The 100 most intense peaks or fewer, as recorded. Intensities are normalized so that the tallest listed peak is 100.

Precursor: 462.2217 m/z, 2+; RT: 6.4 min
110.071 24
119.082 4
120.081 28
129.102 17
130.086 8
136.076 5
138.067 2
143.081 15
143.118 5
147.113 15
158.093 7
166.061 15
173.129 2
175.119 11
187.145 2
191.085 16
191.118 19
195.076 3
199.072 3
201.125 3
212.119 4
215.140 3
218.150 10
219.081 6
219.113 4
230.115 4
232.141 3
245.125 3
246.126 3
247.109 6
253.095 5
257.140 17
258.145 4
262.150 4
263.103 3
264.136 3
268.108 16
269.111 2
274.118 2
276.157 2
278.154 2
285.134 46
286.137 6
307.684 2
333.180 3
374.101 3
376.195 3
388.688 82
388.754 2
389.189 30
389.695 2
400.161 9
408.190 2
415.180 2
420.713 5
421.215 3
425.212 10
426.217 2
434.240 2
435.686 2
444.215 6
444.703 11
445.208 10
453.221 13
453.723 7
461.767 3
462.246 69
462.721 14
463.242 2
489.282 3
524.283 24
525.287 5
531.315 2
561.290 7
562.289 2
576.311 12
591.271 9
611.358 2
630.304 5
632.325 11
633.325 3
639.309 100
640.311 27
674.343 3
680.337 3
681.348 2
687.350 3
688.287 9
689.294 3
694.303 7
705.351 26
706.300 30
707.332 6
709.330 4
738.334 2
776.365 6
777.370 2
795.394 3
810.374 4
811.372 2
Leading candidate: FHDVYSR
Conf.: high
Modified residues: none
Elemental formula: C42H58N12O12
Calculated mass: 922.4297 Da
Share of listed intensity explained: 49%
Bonds covered: 6 of 6
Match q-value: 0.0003
Assignments: H immonium (110.071), F immonium (120.081), Y immonium (136.076), y1-NH3+ (158.093), y1+ (175.119), y2-NH3+ (245.125), int(HD) (253.095), a2+ (257.140), a2+ isotope (258.145), y2+ (262.150), b2+ (285.134), b2+ isotope (286.137), y6++ (388.688), y6++ isotope (389.189), y6++ 2nd isotope (389.695), b3+ (400.161), y3-NH3+ (408.190), y3+ (425.212), y3+ isotope (426.217), p-H2O++ (453.221), p-H2O++ isotope (453.723), y4+ (524.283), y4+ isotope (525.287), y5+ (639.309), y5+ isotope (640.311), y6+ (776.365), y6+ isotope (777.370)

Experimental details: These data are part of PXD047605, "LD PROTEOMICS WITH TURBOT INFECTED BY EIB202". The biological source of the sample is Scophthalmus maximus. Peptides were produced with trypsin as the protease. Spectra were recorded on Q Exactive HF using HCD fragmentation.